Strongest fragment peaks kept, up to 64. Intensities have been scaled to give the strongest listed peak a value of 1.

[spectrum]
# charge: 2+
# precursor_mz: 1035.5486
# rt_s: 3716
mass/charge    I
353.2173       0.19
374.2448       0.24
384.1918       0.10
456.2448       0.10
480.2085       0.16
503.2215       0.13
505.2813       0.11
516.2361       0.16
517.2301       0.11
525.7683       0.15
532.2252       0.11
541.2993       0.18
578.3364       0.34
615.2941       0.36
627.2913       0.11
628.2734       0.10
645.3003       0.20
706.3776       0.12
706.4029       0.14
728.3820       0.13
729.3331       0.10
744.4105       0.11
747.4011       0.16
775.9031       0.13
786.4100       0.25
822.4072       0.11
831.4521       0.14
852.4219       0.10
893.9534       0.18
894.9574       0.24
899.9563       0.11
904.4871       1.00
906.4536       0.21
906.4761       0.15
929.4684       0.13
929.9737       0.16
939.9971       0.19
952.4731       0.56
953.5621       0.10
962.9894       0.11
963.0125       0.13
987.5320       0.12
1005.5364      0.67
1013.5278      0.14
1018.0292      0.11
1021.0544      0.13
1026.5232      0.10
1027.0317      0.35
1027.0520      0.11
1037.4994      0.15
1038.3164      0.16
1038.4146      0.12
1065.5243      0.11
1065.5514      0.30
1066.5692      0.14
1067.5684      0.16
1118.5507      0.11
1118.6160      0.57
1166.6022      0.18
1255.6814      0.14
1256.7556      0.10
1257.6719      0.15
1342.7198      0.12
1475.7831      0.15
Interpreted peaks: 374.2448 -> y3 | 578.3364 -> y5 | 706.3776 -> y6 | 904.4871 -> y8 | 1005.5364 -> y9 | 1118.6160 -> y10 | 1255.6814 -> y11 | 1342.7198 -> y12 | 893.9534 -> y16++ | 929.4684 -> y17++ | 615.2941 -> b6 | 728.3820 -> b7 | 952.4731 -> b9 | 1065.5514 -> b10 | 1166.6022 -> b11 | 987.5320 -> y9-H2O | 353.2173 -> b4-H2O | 1027.0317 -> prec-NH3++ | 645.3003 -> internal-PTQGFN | 929.9737 -> y17++ iso1
Candidates, best first:
1. VLASEDISHITPTQGFNIK, probability 99%
Molecular formula: C92H148N24O30
Theoretical neutral mass: 2069.0793 Da
Explained intensity: 50%
Backbone bonds with an ion: 11 of 18
Residues whose order the peaks leave open: V1-L2, S4-D6, P12-T13, G15-F16, N17-K19

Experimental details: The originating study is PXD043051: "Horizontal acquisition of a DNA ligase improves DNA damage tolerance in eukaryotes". Species of origin: Adineta vaga. Sample conditions: material: whole animal soluble protein extract. The digesting enzyme was trypsin. Measured on timsTOF Pro.